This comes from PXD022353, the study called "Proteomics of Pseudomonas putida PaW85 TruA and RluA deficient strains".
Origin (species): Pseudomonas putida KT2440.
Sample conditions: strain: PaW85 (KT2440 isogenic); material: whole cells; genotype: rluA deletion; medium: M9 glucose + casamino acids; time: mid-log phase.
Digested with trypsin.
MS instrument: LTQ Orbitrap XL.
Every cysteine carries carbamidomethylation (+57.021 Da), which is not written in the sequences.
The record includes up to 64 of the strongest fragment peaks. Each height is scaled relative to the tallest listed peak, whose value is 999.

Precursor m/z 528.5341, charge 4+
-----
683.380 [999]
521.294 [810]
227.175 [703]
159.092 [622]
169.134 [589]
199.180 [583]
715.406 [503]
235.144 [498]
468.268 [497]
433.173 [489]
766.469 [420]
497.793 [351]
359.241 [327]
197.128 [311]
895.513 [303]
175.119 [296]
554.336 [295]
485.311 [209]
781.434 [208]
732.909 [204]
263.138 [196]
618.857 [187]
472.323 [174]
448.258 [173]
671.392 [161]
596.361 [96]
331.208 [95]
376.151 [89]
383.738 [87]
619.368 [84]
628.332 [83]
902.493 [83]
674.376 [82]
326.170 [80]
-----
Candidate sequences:
* ETYGVPVEEIVEGIKHGVR (prob. 0.99)
Monoisotopic mass: 2110.1059 Da
Intensity explained: 61%
Bond coverage: 12 of 18
Protein match: Fructose-1,6-bisphosphate aldolase (fba, Q88D67)
Position in protein: 254-272
Residues the ladder does not order: E1-V5, G13-I14, G17-V18
Ions assigned:
169.134,int(VP-CO)
175.119,y_1
197.128,int(VP)
326.170,int(PVE)
331.208,y_3
376.151,b_3-H2O
383.738,y_7++
433.173,b_4-H2O
448.258,y_8++
468.268,y_4
497.793,y_9++
521.294,y_14+++
554.336,y_10++
596.361,y_5
618.857,y_11++
674.376,y_12-H2O++
683.380,y_12++
732.909,y_13++
766.469,y_7
781.434,y_14++
895.513,y_8